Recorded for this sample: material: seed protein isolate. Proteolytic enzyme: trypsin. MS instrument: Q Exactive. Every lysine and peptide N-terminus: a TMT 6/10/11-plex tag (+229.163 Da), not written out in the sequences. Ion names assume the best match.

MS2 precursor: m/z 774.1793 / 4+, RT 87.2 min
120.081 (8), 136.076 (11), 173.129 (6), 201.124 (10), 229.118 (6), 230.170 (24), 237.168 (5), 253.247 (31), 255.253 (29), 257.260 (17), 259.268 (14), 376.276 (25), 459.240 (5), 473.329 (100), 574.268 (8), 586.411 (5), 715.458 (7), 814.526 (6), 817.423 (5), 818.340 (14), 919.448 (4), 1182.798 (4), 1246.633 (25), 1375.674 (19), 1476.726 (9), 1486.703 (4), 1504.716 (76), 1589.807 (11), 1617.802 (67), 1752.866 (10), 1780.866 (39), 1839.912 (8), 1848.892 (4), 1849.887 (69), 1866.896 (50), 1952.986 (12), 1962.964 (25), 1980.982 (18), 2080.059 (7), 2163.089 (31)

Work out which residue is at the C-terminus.
Residue: lysine (K).

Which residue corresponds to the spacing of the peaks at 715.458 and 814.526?
Here the gap is 99.068, a match for valine (V) with its residue mass of 99.068.

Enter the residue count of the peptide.
It contains 21 residues.

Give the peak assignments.
mz,ion
376.28,y1
473.33,y2
237.17,y2²⁺
586.41,y3
715.46,y4
814.53,y5
459.24,b2
574.27,b3
818.34,b5
1246.63,b7
1375.67,b8
1504.72,b9
1617.80,b10
1780.87,b11
1980.98,b13
2080.06,b14
1486.70,b9-H2O
1849.89,b12-H2O
1962.96,b13-H2O
2163.09,b15-H2O
1476.73,a9
1589.81,a10
1752.87,a11
1952.99,a13
173.13,int SL-CO
201.12,int SL
229.12,int VE
136.08,Y immonium
230.17,whole tag

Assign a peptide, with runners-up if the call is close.
NDDEDAKEELYSLVTVVEIPK (very strong, 99%)

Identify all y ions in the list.
y1, y2, y3, y4 and y5.

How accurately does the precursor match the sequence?
The theoretical value, m/z 774.1757, yields a relative error of +4.6 ppm.

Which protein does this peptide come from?
60S ribosomal protein L31 (KIW84_070551, A0A9D4ZUL2, Pisum sativum), residues 139 to 159; number of other genes with the same peptide: 1.